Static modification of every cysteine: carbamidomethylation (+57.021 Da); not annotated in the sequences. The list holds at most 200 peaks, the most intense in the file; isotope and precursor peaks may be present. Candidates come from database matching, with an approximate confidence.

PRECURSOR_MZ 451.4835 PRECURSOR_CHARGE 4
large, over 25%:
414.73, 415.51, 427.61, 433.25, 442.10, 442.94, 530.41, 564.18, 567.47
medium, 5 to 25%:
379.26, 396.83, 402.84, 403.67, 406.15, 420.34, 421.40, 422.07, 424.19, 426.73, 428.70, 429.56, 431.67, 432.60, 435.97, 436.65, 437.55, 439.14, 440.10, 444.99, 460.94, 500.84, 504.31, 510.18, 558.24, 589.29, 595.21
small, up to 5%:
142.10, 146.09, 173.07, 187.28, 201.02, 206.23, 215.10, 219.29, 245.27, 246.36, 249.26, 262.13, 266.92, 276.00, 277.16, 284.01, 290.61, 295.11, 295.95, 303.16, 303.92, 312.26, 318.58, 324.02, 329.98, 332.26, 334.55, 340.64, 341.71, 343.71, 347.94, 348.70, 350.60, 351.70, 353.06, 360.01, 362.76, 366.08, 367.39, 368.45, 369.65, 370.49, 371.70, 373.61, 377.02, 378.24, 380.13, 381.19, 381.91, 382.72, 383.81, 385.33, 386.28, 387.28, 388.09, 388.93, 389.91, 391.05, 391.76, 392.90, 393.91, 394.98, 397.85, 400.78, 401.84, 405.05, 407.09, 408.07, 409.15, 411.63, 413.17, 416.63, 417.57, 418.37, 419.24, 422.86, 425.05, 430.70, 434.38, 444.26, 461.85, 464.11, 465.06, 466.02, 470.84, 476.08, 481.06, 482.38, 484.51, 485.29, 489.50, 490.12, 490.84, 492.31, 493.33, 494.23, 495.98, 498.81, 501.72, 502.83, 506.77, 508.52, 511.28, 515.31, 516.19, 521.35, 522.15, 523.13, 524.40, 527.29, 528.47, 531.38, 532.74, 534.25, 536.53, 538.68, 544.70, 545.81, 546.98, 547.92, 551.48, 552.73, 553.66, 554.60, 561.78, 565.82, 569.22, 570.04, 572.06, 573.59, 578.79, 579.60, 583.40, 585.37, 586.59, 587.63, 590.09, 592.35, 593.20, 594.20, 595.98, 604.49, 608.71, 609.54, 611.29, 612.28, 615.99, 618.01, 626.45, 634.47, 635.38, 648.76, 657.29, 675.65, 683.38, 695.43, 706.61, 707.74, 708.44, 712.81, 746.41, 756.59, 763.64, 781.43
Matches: unidentified
Observed mass: 1801.905 Da

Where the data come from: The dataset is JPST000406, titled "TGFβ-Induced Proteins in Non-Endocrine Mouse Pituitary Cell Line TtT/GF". The biological material was derived from Mus musculus. Sample conditions: strain: TtT/GF; material: cultured cells; silac mix: vehicle (light) and TGFβ (heavy); fraction: fraction 13. Cleaved with trypsin. Which instrument? LTQ Orbitrap. Fragment masses are of low resolution, good to about 0.5 m/z.